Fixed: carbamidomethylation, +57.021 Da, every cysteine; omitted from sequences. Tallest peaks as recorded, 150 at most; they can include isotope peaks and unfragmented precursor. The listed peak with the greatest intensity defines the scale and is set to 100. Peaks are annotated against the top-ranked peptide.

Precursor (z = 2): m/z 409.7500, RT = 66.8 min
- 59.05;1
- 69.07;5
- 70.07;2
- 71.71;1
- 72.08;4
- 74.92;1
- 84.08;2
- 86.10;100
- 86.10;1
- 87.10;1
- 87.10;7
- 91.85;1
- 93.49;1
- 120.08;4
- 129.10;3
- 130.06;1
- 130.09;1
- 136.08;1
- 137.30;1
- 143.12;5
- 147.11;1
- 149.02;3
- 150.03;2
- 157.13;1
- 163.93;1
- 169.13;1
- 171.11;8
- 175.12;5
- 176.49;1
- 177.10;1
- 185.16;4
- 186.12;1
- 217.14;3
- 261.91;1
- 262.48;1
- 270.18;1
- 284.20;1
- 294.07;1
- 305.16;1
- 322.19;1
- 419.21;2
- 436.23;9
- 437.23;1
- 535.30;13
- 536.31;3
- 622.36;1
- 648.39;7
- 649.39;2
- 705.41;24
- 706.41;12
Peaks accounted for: 175.12 [y1 +R] | 322.19 [y2 +F] | 436.23 [y3 +N] | 535.30 [y4 +V] | 648.39 [y5 +L] | 705.41 [y6 +G] | 171.11 [b2 +IG] | 284.20 [b3 +L] | 305.16 [y2-NH3] | 419.21 [y3-NH3] | 143.12 [a2] | 270.18 [int GLV] | 72.08 [immonium V] | 86.10 [immonium L/I] | 120.08 [immonium F] | 87.10 [immonium L/I iso1] | 437.23 [y3 iso1] | 649.39 [y5 iso1] | 706.41 [y6 iso1]
Putative peptide: IGLVNFR
Reliability: 0.90
Mods: none | Monoisotopic mass: 817.4810 Da | Matched intensity: 82% | Bonds covered: 6 of 6 | Species: Saccharomyces cerevisiae | Stretches of unproven order: none

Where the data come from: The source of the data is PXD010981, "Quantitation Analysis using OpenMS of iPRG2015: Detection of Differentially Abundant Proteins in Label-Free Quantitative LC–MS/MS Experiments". Taxon: Saccharomyces cerevisiae. Sample details: strain: S288c (ATCC 204508); material: tryptic digest of whole cells with spiked-in protein digests; spike-in mixture: sample 1. The protease here was trypsin. Fragment spectra were generated by HCD and measured on Q Exactive.